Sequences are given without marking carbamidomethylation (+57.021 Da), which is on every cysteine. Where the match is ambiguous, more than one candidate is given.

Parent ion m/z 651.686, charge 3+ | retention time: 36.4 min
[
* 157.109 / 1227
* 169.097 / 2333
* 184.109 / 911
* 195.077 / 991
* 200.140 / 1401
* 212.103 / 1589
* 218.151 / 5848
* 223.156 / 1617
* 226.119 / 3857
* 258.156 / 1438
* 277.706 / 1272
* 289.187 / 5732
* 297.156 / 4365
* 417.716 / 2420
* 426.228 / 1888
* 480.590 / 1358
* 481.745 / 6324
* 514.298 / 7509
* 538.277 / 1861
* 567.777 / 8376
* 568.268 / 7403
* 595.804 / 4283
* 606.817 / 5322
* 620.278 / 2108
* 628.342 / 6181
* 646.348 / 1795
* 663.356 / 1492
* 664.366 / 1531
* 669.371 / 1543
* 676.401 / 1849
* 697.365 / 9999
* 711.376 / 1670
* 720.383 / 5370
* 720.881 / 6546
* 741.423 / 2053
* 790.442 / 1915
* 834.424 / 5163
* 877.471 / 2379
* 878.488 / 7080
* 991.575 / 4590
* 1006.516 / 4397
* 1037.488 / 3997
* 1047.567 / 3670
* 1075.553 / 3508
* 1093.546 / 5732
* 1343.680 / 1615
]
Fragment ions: 218.15 = y(2), 289.19 = y(3), 514.30 = y(5), 628.34 = y(6), 741.42 = y(7), 878.49 = y(8), 991.58 = y(9), 258.16 = b(2), 697.37 = b(7), 834.42 = b(8), 417.72 = b(8)²⁺, 481.75 = b(9)²⁺, 1075.55 = b(10), 606.82 = b(11)²⁺, 663.36 = b(12)²⁺, 720.38 = b(13)²⁺, 200.14 = y(2)-H2O, 711.38 = b(13)-H2O²⁺, 669.37 = a(7), 1047.57 = a(10), 184.11 = internal NP-CO, 212.10 = internal NP, 226.12 = internal PQ, 297.16 = internal PQA, 720.88 = b(13)²⁺ 13C
First choice: RTPGVGEHQLHINPQAAK (confidence 50%); else RTPGVGEHQIHINPQAAK (confidence 50%)
These differ only by I and L, which have the same mass.
Neutral mass: 1952.036 Da

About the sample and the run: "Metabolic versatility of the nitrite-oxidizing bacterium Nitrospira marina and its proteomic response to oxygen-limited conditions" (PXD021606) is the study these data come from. Sample origin: Nitrospira marina Nb-295. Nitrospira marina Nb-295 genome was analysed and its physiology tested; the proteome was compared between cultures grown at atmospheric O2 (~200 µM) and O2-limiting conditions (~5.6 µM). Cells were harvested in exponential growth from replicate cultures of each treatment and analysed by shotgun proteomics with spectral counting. Proteins were proteolysed with trypsin. MS/MS acquired on Q Exactive.